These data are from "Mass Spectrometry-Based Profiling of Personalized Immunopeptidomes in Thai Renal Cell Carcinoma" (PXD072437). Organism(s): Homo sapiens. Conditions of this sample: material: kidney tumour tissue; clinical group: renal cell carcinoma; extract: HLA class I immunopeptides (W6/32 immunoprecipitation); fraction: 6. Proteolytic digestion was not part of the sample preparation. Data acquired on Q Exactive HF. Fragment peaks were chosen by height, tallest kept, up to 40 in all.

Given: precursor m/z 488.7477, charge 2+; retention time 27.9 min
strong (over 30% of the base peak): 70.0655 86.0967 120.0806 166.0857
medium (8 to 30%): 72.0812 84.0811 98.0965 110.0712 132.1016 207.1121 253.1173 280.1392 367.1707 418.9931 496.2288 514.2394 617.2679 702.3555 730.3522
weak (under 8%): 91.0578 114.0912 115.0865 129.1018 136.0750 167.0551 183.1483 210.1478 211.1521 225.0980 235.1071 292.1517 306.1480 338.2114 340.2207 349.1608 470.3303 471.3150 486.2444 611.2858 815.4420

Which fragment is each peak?
166.0857 -> y(1) | 253.1173 -> y(2) | 280.1392 -> b(3) | 367.1707 -> b(4) | 514.2394 -> b(5) | 611.2858 -> b(6) | 306.1480 -> b(6)++ | 235.1071 -> y(2)-H2O | 349.1608 -> b(4)-H2O | 496.2288 -> b(5)-H2O | 115.0865 -> a(2) | 486.2444 -> a(5) | 225.0980 -> int HS | 70.0655 -> immonium P | 86.0967 -> immonium L/I | 110.0712 -> immonium H | 120.0806 -> immonium F

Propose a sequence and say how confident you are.
AAHSFPLSF, 99%

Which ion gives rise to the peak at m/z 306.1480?
You are looking at b(6)++ at m/z 306.1480, which corresponds to the first 6 residues (AAHSFP), charge 2+.